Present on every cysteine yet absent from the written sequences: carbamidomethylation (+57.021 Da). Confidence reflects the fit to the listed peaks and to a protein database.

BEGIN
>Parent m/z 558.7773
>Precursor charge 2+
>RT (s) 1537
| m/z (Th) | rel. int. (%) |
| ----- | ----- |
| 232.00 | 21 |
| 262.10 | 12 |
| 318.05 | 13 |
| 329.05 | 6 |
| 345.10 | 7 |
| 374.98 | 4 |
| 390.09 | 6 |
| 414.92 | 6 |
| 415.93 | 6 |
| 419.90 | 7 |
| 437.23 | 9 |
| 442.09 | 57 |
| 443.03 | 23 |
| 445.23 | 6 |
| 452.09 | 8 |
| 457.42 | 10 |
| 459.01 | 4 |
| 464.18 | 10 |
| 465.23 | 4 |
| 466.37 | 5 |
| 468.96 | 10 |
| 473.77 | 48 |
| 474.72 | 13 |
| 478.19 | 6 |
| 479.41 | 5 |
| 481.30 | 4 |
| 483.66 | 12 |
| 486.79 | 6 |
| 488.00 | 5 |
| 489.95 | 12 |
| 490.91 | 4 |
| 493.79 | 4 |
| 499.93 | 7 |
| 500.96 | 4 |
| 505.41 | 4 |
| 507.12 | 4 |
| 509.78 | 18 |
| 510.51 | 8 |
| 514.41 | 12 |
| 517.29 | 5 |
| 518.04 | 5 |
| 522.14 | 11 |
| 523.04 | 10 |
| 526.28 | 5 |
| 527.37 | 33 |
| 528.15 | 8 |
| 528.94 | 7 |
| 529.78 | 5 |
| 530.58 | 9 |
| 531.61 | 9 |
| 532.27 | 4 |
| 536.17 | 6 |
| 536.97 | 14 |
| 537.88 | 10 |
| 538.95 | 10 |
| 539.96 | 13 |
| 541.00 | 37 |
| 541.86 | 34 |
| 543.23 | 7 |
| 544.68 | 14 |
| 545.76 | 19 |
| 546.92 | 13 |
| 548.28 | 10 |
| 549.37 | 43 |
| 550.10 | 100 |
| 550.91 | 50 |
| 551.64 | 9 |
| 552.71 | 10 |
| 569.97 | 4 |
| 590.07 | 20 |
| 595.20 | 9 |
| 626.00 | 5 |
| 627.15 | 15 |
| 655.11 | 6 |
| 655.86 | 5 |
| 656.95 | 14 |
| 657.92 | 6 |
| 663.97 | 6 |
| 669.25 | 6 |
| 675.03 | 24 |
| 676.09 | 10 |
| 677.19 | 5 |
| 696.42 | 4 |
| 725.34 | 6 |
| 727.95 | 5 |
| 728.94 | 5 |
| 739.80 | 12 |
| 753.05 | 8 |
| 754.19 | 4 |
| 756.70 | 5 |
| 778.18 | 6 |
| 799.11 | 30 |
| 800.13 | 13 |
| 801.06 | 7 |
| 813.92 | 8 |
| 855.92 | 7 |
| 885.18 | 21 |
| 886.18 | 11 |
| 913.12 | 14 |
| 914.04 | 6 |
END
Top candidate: GLM(+15.99)GDGQPIGR
Conf.: 0.99
Alternatives: n/a
Theoretical neutral mass: 1115.5393 Da
Error: +0.6 ppm
Explained intensity: 29%
Observed mass: 1115.540 Da
Interpreted peaks:
232.00 → y2
345.10 → y3
442.09 → y4
627.15 → y6
799.11 → y8
473.77 → y9^2+
318.05 → b3
374.98 → b4
489.95 → b5
675.03 → b7
885.18 → b9
549.37 → prec-18^2+
443.03 → y4 M+1
490.91 → b5 M+1
676.09 → b7 M+1
800.13 → y8 M+1
886.18 → b9 M+1

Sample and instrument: The protease used was trypsin. Spectra were acquired by CID fragmentation. Fragment masses are of low resolution, good to about 0.5 m/z.